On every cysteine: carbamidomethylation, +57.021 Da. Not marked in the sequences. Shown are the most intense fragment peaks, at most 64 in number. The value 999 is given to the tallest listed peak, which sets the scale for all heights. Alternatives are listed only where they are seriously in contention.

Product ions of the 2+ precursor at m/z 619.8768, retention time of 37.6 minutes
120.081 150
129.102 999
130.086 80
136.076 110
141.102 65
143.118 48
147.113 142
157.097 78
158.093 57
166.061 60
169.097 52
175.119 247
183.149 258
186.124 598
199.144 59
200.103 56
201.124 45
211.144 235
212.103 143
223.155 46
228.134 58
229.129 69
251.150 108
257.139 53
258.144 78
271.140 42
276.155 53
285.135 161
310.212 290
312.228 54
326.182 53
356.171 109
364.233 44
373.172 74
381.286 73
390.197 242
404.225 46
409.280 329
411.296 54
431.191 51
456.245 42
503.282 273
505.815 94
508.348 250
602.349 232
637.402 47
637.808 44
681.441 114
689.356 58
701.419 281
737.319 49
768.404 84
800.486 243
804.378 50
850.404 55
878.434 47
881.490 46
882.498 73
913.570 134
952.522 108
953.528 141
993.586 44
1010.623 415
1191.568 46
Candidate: (carb)-GKPLVVVINEK (confident)
Chemical formula: C56H99N15O16 | Calculated mass: 1237.7394 Da | Bonds covered: 9 of 10 | Species: Homo sapiens | Observed mass: 1237.739 Da
Annotated peaks:
mz,ion
129.102,y1-H2O
1010.623,y9
409.280,internal PLVV
310.212,internal PLV
701.419,y6
503.282,y4
508.348,internal PLVVV
800.486,y7
390.197,y3
602.349,y5
212.103,b2-NH3
147.113,y1
913.570,y8
505.815,y9++
130.086,y1-NH3
258.144,y2-H2O
373.172,y3-NH3
229.129,b2
411.296,internal LVVV
312.228,internal LVV
276.155,y2
326.182,b3
637.402,b6
456.245,internal VINE

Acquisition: organism=Homo sapiens. Experimental condition: clinical group: histologically normal; time: fetal; material: testis; extract: basic reversed-phase peptide fractionation; method: basic reversed-phase fractionation, LTQ Orbitrap Elite; fraction: 06. Digestion protease: trypsin. The experiment used HCD for fragmentation.